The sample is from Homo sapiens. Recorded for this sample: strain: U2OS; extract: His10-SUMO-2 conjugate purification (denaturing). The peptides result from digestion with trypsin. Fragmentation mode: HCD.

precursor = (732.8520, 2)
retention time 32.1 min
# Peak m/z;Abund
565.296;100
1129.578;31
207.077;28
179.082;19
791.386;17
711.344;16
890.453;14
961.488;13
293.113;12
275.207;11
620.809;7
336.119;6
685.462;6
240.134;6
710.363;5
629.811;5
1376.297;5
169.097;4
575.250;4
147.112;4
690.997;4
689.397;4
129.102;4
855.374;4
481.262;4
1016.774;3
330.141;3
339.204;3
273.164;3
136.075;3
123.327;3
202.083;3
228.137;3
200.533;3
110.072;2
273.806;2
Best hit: [Carbamyl]-YEPAAVSEQGDKK
Confidence in the match: 0.99
Explained intensity: 77% | Bonds covered: 7 of 12 | Protein's organism: Homo sapiens | Measured neutral mass: 1463.689 Da
Assignments:
  147.112 y1
  275.207 y2
  791.386 y7
  890.453 y8
  961.488 y9
  1129.578 y11
  565.296 y11^2
  629.811 y12^2
  207.077 b1
  336.119 b2
  575.250 b5
  129.102 y1-H2O
  620.809 y12-H2O^2
  179.082 a1
  169.097 internal PA
  240.134 internal PAA
  339.204 internal PAAV
  136.075 imm(Y)